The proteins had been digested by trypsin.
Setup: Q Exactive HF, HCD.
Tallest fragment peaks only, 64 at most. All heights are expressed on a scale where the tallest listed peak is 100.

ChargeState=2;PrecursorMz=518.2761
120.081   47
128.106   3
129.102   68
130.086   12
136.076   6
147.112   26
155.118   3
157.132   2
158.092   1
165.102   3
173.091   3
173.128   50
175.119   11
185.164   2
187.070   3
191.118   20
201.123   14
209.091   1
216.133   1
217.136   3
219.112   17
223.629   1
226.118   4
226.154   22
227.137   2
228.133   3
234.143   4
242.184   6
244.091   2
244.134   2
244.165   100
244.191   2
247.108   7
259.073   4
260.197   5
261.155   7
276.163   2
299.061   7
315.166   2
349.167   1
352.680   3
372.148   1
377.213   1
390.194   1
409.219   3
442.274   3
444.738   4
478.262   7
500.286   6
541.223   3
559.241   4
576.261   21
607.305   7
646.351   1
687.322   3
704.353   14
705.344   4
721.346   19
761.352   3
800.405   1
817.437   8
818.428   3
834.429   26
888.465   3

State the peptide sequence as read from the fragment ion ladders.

The precursor appears at m/z 518.2761 with charge 2+; its neutral mass is 1034.538 Da.

Reading from the C-terminal end, the y series starts at water plus a proton (19.018):
y1 147.112: +128.094 = K
y2 261.155: +114.043 = N
y3 390.194: +129.039 = E
y? 576.261: +186.067 = a gap consistent with W, or A + D, or E + G
y? 704.353: +128.092 = K
y? 817.437: +113.084 = L/I
y? 888.465: +71.028 = A
How far from the last y ion to MH+? 147.08 = F

b ions read from the N-terminal end; the starting point is a proton (1.007):
b2 219.112: +218.105 = a gap consistent with A + F
b? 646.351: +427.239 = a stretch of undetermined residues
Difference between MH+ less water and the last b ion: 371.18 = a stretch of undetermined residues

These singly charged ions give only part of the sequence: FALK{186.067}ENK. Leu and Ile weigh the same, so both are written L.

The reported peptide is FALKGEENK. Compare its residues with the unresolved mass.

186.067 Da is GE, whose residues add up to 186.064.
Calculated mass 1034.540 Da; observed 1034.538 Da.

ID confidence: 99%
Fragment matches: 120.081: immonium F, 129.102: y1-18, 130.086: y1-17, 147.112: y1, 191.118: a2, 219.112: b2, 261.155: y2, 315.166: b6-17^2, 352.680: y6^2, 390.194: y3, 409.219: y7^2, 442.274: b4-18, 444.738: y8^2, 500.286: b5-17, 559.241: y5-17, 576.261: y5, 646.351: b6, 687.322: y6-17, 704.353: y6, 800.405: y7-17, 817.437: y7, 888.465: y8